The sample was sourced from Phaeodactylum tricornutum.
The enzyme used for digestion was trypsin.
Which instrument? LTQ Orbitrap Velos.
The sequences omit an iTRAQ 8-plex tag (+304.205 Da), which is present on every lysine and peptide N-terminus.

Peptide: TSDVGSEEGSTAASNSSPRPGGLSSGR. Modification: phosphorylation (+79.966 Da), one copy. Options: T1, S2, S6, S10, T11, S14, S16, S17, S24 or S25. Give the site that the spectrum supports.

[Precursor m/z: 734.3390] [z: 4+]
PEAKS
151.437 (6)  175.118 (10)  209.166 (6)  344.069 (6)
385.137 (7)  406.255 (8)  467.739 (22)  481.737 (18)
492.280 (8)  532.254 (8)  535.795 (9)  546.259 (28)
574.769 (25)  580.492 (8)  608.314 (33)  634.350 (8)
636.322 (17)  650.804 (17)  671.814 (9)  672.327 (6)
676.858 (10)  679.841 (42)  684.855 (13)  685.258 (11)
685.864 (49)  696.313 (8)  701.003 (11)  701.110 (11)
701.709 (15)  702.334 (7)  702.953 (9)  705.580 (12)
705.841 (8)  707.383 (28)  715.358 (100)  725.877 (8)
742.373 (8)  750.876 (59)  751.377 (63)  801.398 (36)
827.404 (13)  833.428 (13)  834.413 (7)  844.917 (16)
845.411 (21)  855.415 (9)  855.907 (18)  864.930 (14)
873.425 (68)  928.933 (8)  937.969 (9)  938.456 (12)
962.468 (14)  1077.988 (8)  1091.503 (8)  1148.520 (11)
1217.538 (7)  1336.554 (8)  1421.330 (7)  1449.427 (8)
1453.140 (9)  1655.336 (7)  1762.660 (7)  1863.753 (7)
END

TSDVGS[+79.9663]EEGSTAASNSSPRPGGLSSGR, with S6 as the site. When tested against b3 at 608.314 and b4 at 707.383, the placement at S6 holds and the placement at S2 does not. Judged by y18²⁺ at 844.917 and y19²⁺ at 873.425, the fit is to S6 and not to S10. The signal assigned to b1 at 406.255, b3 at 608.314 and b4 at 707.383 is compatible with S6 and not with T1.

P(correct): 99%
Fragment ions:
| m/z | ion |
|---|---|
| 175.118 | y1 |
| 406.255 | b1 |
| 608.314 | b3 |
| 636.322 | y13²⁺ |
| 679.841 | y14²⁺ |
| 707.383 | b4 |
| 715.358 | y15²⁺ |
| 750.876 | y16²⁺ |
| 751.377 | y16²⁺ M+1 |
| 801.398 | y17²⁺ |
| 833.428 | b6-H3PO4 |
| 844.917 | y18²⁺ |
| 845.411 | y18²⁺ M+1 |
| 873.425 | y19²⁺ |
| 928.933 | y20-H2O²⁺ |
| 962.468 | b7-H3PO4 |
| 1091.503 | b8-H3PO4 |
| 1148.520 | b9-H3PO4 |